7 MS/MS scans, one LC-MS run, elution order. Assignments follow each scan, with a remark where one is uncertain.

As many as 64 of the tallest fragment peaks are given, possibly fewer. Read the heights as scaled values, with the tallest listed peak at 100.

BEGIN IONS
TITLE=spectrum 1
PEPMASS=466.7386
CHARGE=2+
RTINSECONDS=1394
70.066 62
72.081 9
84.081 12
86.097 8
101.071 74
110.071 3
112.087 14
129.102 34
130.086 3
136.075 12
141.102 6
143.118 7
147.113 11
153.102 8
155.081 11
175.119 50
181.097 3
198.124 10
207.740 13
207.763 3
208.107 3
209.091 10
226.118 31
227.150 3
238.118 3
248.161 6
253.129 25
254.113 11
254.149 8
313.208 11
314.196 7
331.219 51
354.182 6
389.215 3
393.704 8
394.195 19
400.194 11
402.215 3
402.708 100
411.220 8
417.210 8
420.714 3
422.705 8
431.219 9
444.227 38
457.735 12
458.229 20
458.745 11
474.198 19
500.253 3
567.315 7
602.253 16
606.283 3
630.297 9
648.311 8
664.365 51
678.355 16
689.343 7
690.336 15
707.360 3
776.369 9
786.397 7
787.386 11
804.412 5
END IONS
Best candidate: no reliable match
Measured neutral mass: 931.463 Da

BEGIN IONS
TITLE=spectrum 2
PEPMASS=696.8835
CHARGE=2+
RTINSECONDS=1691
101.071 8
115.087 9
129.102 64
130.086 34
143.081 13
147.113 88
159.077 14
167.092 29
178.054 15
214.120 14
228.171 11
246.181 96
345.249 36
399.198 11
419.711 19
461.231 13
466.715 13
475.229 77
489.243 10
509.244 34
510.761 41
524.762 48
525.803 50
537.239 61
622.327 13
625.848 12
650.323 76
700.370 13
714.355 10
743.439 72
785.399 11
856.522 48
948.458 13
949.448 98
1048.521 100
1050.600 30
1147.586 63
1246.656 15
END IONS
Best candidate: AAAEH(cam)IGNQVVVK [75%]
Measured neutral mass: 1391.752 Da
Peak assignments:
101.071,imm. Q
115.087,a2+
129.102,y1-H2O+
130.086,y1-NH3+
143.081,b2+
147.113,y1+
214.120,b3+
228.171,y2-H2O+
246.181,y2+
345.249,y3+
399.198,internal GNQV
466.715,b9-NH3++
475.229,b9++
509.244,a5+
524.762,b10++
525.803,y9++
537.239,b5+
622.327,a6+
625.848,y11++
650.323,b6+
743.439,y7+
856.522,y8+
949.448,b9+
1048.521,b10+
1050.600,y9+
1147.586,b11+
1246.656,b12+

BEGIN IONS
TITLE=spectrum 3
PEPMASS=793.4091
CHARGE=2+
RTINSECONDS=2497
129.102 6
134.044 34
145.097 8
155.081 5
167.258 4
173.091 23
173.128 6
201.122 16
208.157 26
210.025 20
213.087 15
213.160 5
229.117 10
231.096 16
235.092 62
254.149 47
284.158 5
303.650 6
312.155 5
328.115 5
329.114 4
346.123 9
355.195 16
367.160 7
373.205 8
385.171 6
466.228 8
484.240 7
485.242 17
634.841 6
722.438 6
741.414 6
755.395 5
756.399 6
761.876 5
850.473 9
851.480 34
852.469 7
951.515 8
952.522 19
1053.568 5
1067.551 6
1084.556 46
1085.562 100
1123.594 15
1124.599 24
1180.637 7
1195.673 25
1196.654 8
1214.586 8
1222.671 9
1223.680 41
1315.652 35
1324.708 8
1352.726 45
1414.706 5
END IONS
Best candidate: ATVTEPRPGTLVETD [99%]
Elemental formula: C67H112N18O26 | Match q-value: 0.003 | Measured neutral mass: 1584.804 Da | Peptide ends: one end was not made by the enzyme | Residues whose order the peaks leave open: A1-T2, V3-T4, P6-R7, G9-L11
Peak assignments:
134.044,y1+
145.097,a2+
155.081,b2-H2O+
173.091,b2+
235.092,y2+
254.149,b3-H2O+
346.123,y3-H2O+
355.195,b4-H2O+
373.205,b4+
484.240,b5-H2O+
485.242,y9-H2O++
755.395,b7+
852.469,b8+
1084.556,y10+
1123.594,b11+
1222.671,b12+

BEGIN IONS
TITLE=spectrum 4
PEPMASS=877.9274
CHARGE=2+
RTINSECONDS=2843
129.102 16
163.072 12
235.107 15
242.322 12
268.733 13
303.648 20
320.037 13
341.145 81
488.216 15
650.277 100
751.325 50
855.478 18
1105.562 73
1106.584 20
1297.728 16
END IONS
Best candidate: IKIEDEYLTPAGDFSG [60%]
Measured neutral mass: 1753.840 Da
Peak assignments:
163.072,y2+
235.107,internal FS
341.145,internal PAGD
488.216,internal PAGDF
650.277,y7+
751.325,y8+
1105.562,b9+

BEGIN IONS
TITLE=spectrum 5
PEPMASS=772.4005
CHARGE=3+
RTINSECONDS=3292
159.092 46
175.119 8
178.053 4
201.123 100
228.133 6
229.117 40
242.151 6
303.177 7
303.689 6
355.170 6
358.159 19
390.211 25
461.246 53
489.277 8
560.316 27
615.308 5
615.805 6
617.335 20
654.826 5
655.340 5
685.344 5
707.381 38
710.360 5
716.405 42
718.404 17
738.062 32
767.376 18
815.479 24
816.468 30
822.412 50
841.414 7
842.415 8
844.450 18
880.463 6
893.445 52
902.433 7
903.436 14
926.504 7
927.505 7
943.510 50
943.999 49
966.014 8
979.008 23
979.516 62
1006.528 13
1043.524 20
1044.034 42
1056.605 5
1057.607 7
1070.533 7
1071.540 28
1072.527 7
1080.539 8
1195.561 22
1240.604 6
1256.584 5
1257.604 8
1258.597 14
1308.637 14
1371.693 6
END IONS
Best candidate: DIEAGAQRPAADLLADFVASAGR with an M+1 precursor [99%]
Elemental formula: C99H160N30O34 | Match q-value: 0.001 | Measured neutral mass: 2314.180 Da (M+1 peak) | Residues whose order the peaks leave open: D1-I2, G5-R8, P9-A11, A21-G22
Peak assignments:
175.119,y1+
201.123,a2+
229.117,b2+
303.177,y3+
358.159,b3+
390.211,y4+
461.246,y5+
560.316,y6+
654.826,b13++
707.381,y7+
822.412,y8+
841.414,b8+
842.415,b8+ isotope
893.445,y9+
943.510,y19++
979.008,y20++
979.516,y20++ isotope
1006.528,y10+
1043.524,y21++
1044.034,y21++ isotope
1070.533,b22++
1080.539,b11+
1195.561,b12+
1308.637,b13+

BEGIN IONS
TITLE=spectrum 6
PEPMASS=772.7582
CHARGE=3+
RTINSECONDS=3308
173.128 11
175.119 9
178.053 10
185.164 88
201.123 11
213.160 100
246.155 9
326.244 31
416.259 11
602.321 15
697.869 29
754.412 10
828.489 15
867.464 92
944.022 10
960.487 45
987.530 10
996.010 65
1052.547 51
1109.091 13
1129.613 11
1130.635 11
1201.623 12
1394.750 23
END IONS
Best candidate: VLLAGEPELH(cam)ATAEIIADAVAR [65%]; VLLAGEPELHATAE(cam)IIADAVAR [10%]
Measured neutral mass: 2315.253 Da
Peak assignments under the best match:
175.119,y1+
185.164,a2+
213.160,b2+
246.155,y2+
326.244,b3+
416.259,y4+
602.321,y6+
697.869,y13++
754.412,y14++
828.489,y8+
867.464,y16++
960.487,y18++
996.010,y19++
1052.547,y20++
1109.091,y21++
1129.613,y11+
1394.750,y13+

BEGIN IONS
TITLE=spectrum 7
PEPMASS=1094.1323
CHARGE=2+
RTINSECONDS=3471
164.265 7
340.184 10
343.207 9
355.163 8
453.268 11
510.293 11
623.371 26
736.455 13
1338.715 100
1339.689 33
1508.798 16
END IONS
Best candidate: IIPIELGLPQGDVVTLWAPR [60%]
Measured neutral mass: 2186.250 Da
Peak assignments:
340.184,internal PIE
343.207,y3+
453.268,internal IPIE
510.293,internal PIELG
736.455,b7+
1338.715,y12+
1508.798,y14+

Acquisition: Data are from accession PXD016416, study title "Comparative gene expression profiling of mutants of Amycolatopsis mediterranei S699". Sample origin: Amycolatopsis mediterranei S699. Experimental condition: material: cells. Digestion of the proteins employed trypsin. The data come from Q Exactive.